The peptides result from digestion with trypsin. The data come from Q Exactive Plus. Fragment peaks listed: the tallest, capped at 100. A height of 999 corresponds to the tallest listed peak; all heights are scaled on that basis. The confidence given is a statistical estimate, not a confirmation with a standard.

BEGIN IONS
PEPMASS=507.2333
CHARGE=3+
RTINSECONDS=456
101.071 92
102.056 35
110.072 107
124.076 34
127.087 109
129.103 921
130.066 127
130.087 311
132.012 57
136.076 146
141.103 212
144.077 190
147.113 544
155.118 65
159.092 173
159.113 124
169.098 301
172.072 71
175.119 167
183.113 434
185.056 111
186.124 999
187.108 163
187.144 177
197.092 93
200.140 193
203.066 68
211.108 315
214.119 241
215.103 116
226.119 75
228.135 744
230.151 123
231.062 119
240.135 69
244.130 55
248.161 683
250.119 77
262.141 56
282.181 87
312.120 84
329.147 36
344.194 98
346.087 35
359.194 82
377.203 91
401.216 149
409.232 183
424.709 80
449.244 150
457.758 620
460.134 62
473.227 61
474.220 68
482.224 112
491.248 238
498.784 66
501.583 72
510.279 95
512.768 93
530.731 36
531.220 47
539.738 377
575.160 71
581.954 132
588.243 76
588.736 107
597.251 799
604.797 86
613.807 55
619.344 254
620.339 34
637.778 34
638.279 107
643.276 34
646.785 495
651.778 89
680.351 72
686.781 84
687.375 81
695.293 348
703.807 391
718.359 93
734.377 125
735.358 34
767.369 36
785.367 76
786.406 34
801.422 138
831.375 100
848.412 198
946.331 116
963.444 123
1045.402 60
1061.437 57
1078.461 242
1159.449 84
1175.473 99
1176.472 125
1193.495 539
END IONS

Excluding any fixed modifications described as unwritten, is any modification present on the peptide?
No reportable modification.

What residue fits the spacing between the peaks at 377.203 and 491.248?
They sit 114.045 apart, and that matches asparagine (N) (residue mass 114.043).

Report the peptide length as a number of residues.
13 residues long.

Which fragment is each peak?
m/z 147.11: y1+ +K
m/z 248.16: y2+ +T
m/z 377.20: y3+ +E
m/z 491.25: y4+ +N
m/z 619.34: y5+ +K
m/z 734.38: y6+ +D
m/z 848.41: y7+ +N
m/z 424.71: y7++
m/z 963.44: y8+ +D
m/z 482.22: y8++
m/z 1078.46: y9+ +D
m/z 539.74: y9++
m/z 1193.50: y10+ +D
m/z 597.25: y10++
m/z 646.79: y11++ +V
m/z 703.81: y12++ +N
m/z 228.14: b2+ +IN
m/z 129.10: y1-H2O+
m/z 130.09: y1-NH3+
m/z 230.15: y2-H2O+
m/z 359.19: y3-H2O+
m/z 474.22: y4-NH3+
m/z 1061.44: y9-NH3+
m/z 530.73: y9-H2O++
m/z 531.22: y9-NH3++
m/z 1175.47: y10-H2O+
m/z 1176.47: y10-NH3+
m/z 588.24: y10-H2O++
m/z 588.74: y10-NH3++
m/z 637.78: y11-H2O++
m/z 695.29: y12-NH3++
m/z 211.11: b2-NH3+
m/z 200.14: a2+
m/z 186.12: int NV-CO
m/z 187.11: int VD-CO
m/z 203.07: int DD-CO
m/z 214.12: int NV
m/z 215.10: int VD
m/z 231.06: int DD
m/z 244.13: int DK
m/z 329.15: int NVD
m/z 346.09: int DDD
m/z 460.13: int DDDN
m/z 102.06: immonium E

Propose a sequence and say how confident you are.
INVDDDNDKNETK
Conf.: 99%
Runners-up: none found

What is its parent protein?
Ras-related protein Rab-11A (PF3D7_1320600, Q76NM4), residues 198 to 210.

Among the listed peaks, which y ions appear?
y1, y2, y3, y4, y5, y6, y7, y8, y9, y10, y11 and y12.